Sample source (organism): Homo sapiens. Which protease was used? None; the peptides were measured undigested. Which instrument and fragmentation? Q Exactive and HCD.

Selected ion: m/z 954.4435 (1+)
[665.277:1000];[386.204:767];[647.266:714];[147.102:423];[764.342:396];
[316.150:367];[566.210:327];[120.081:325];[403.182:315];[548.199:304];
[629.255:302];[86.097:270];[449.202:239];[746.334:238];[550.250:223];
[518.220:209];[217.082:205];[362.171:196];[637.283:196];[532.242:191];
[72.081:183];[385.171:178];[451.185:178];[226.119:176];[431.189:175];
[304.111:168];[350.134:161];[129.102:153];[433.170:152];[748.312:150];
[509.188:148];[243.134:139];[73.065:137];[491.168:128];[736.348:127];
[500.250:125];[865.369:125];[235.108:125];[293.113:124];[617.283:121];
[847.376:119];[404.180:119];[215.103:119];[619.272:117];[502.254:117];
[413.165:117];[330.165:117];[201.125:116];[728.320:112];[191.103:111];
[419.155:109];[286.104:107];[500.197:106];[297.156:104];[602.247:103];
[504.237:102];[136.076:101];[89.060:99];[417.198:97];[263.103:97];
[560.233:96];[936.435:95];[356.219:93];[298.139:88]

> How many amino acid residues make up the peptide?
It has 9 residues.

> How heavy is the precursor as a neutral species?
953.436 Da, which is the difference m/z − 1.00728 multiplied by 1.

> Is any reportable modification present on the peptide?
The answer is no.

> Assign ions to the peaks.
191.103 [y2+ +TA], 215.103 [b2+ +VD], 362.171 [b3+ +F], 449.202 [b4+ +S], 665.277 [b6+ +SE], 764.342 [b7+ +V], 431.189 [b4-H2O+], 518.220 [b5-H2O+], 647.266 [b6-H2O+], 746.334 [b7-H2O+], 847.376 [b8-H2O+], 637.283 [a6+], 736.348 [a7+], 936.435 [prec-H2O+], 286.104 [internal SSE-H2O], 298.139 [internal SEV-H2O], 304.111 [internal SSE], 316.150 [internal SEV], 330.165 [internal EVT], 350.134 [internal DFS], 403.182 [internal SSEV], 417.198 [internal SEVT], 451.185 [internal FSSE], 72.081 [V immonium], 120.081 [F immonium]

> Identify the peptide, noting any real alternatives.
  VDFSSEVTA, 99%

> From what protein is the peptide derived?
Elongation factor 2 (EEF2, P13639), residues 109 to 117.

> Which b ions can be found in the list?
b2, b3, b4, b6 and b7.